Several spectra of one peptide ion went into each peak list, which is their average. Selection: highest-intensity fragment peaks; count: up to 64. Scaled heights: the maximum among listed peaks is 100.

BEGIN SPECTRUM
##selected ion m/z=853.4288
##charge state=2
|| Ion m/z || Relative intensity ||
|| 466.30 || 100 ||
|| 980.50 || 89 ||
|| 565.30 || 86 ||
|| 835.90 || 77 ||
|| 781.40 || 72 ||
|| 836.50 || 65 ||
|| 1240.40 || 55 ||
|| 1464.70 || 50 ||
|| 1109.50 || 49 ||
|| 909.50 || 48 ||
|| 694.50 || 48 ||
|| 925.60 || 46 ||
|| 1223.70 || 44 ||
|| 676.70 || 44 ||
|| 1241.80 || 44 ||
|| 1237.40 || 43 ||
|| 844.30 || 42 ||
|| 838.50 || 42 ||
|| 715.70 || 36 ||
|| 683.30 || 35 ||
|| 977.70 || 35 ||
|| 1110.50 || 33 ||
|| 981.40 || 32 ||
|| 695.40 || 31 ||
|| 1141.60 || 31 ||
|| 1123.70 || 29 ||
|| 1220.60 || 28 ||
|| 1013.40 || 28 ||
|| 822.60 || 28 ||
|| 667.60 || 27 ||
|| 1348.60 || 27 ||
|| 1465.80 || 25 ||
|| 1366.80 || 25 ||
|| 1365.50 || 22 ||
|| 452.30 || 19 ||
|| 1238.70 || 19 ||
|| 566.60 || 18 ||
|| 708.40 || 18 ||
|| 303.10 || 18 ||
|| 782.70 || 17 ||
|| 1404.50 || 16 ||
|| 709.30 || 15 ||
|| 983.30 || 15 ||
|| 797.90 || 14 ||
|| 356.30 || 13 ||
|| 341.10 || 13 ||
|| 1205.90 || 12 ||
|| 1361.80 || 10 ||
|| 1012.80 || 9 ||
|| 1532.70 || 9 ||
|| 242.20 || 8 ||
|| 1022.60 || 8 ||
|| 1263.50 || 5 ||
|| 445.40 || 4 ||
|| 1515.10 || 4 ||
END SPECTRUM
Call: LQVQQEAQSEVYQR - confident
Chemical formula: C72H116N22O26 | Share of listed intensity explained: 56% | Source protein: Cryptic loci regulator protein 1 (clr1, O74808) | Location: 115-128
Ion assignments: y2 at 303.10; y3 at 466.30; y4 at 565.30; y5 at 694.50; y6 at 781.40; y7 at 909.50; y8 at 980.50; y9 at 1109.50; y10 at 1237.40; y11++ at 683.30; y12 at 1464.70; b2 at 242.20; b3 at 341.10; b8 at 925.60; b10 at 1141.60; y10-NH3 at 1220.60; y11-NH3 at 1348.60; b4-NH3 at 452.30; b6-H2O at 708.40; b10-H2O at 1123.70; precursor-H2O++ at 844.30; y8 13C at 981.40; y9 13C at 1110.50; y12 13C at 1465.80

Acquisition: organism=Schizosaccharomyces pombe. Fragmentation used: CID. Low-resolution MS/MS; allow 0.5 m/z on fragment masses.